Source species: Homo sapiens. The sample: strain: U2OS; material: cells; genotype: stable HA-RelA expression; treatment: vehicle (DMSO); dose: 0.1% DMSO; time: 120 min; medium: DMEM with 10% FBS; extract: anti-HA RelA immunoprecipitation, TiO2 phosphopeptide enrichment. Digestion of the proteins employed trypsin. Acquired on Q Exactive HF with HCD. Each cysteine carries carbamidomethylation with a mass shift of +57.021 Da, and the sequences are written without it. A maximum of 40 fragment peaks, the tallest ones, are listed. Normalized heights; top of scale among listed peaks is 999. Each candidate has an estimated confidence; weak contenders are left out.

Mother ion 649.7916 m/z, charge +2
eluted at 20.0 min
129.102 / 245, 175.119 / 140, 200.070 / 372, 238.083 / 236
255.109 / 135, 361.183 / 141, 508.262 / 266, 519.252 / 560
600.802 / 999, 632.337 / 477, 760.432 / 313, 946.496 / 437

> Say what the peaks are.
[(175.119, "y1"), (255.109, "b3-H3PO4"), (361.183, "y3"), (508.262, "y10-H3PO4++"), (519.252, "y5"), (600.802, "prec-H3PO4++"), (632.337, "y6"), (760.432, "y7"), (946.496, "y9")]

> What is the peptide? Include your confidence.
GQS[Phospho]ADKLGTGER (very high)

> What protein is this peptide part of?
Microtubule-associated serine/threonine-protein kinase 3 (MAST3, O60307), residues 1221 to 1232.

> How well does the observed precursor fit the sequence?
Calculation gives m/z 649.7905, hence an error of +1.8 ppm.